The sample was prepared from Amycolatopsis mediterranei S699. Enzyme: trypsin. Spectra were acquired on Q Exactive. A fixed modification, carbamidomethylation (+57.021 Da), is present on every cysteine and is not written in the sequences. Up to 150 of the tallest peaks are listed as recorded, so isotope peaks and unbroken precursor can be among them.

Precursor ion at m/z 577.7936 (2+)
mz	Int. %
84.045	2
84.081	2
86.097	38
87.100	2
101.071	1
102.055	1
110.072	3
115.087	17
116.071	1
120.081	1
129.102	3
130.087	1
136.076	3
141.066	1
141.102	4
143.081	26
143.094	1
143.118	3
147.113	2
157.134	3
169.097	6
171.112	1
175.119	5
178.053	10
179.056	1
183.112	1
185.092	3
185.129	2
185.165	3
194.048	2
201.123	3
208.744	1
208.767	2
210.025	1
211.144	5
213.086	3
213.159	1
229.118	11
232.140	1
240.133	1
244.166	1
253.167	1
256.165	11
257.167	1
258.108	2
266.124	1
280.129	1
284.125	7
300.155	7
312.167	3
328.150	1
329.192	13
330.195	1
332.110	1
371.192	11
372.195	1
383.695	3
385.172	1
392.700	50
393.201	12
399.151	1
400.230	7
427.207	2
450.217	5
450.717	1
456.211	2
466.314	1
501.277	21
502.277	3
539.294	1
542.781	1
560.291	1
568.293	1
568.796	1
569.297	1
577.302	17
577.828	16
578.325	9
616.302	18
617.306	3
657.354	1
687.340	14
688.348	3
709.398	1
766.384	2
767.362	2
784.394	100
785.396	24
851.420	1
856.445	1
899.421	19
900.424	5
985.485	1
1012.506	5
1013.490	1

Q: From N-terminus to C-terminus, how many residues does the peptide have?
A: 12 amino acid residues.

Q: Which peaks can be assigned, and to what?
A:
175.119	y1 +R
232.140	y2 +G
329.192	y3 +P
400.230	y4 +A
501.277	y5 +T
616.302	y6 +D
687.340	y7 +A
784.394	y8 +P
392.700	y8^2
899.421	y9 +D
450.217	y9^2
1012.506	y10 +L
143.081	b2 +AA
256.165	b3 +L
371.192	b4 +D
312.167	y3-NH3
766.384	y8-H2O
767.362	y8-NH3
383.695	y8-H2O^2
115.087	a2
141.102	int(PA-CO)
157.134	int(AL-CO)
169.097	int(PA)
185.092	int(DP-CO)
185.129	int(AL)
201.123	int(LD-CO)
213.086	int(DP)
229.118	int(LD)
284.125	int(DPA)
300.155	int(ALD)
385.172	int(PADT)
399.151	int(DPAD)
456.211	int(PADTA)
86.097	imm L/I
87.100	imm L/I+i
257.167	b3+i
330.195	y3+i
372.195	b4+i
393.201	y8^2+i
450.717	y9^2+i
502.277	y5+i
617.306	y6+i
688.348	y7+i
785.396	y8+i
900.424	y9+i

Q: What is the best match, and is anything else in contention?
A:
#1 AALDPADTAPGR (confidence 0.99)

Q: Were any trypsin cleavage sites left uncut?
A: The peptide contains none.